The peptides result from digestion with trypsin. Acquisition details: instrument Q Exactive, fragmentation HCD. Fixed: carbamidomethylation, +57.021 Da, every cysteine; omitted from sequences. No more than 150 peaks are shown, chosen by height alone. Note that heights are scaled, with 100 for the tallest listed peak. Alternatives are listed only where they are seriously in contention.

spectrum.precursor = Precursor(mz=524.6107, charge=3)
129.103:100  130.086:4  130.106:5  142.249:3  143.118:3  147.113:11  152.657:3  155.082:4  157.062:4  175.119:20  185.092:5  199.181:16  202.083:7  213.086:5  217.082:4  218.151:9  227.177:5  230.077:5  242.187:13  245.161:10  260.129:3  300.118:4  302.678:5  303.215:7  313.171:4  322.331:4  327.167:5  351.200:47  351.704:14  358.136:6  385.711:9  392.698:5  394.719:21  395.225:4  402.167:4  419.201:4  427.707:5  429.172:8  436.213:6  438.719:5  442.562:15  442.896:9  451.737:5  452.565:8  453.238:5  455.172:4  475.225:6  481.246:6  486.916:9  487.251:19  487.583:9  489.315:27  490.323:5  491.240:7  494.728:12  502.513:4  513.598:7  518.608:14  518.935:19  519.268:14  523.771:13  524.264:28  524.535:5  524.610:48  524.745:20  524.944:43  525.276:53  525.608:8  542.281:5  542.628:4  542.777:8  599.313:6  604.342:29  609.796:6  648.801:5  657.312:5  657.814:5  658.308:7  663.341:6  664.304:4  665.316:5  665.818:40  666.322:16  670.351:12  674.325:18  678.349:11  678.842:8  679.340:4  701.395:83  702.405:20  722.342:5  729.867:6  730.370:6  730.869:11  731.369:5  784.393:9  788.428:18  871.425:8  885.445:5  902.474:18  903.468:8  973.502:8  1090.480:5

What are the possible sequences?
LKDNQANSPDSVKR
Probability: 99%
Lower-ranked matches: nothing close

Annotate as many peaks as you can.
175.119,y1
185.092,SP internal
202.083,NS internal
213.086,PD internal
230.077,DN internal
242.187,b2
245.161,y4++
300.118,SPD internal
302.678,y5++
303.215,y2
327.167,b6-NH3++
351.200,y6++
351.704,y6++ isotope
358.136,DNQ internal
385.711,y7-H2O++
392.698,b7++
394.719,y7++
427.707,b8-NH3++
429.172,DNQA internal
436.213,b8++
451.737,y8++
453.238,b4-H2O
486.916,y13+++
487.251,y9++
489.315,y4
490.323,y4 isotope
518.608,parent-H2O+++
518.935,parent-NH3+++
519.268,parent-NH3+++ isotope
524.610,parent+++
524.944,parent+++ isotope
525.276,parent+++ 2nd isotope
525.608,parent+++ 3rd isotope
542.281,y10-H2O++
542.777,y10-NH3++
599.313,b5
604.342,y5
657.312,y12-NH3++
657.814,y12-NH3++ isotope
665.818,y12++
666.322,y12++ isotope
670.351,b6
701.395,y6
702.405,y6 isotope
729.867,y13++
730.370,y13++ isotope
730.869,y13++ 2nd isotope
731.369,y13++ 3rd isotope
784.393,b7
788.428,y7
871.425,b8
885.445,y8-NH3
902.474,y8
973.502,y9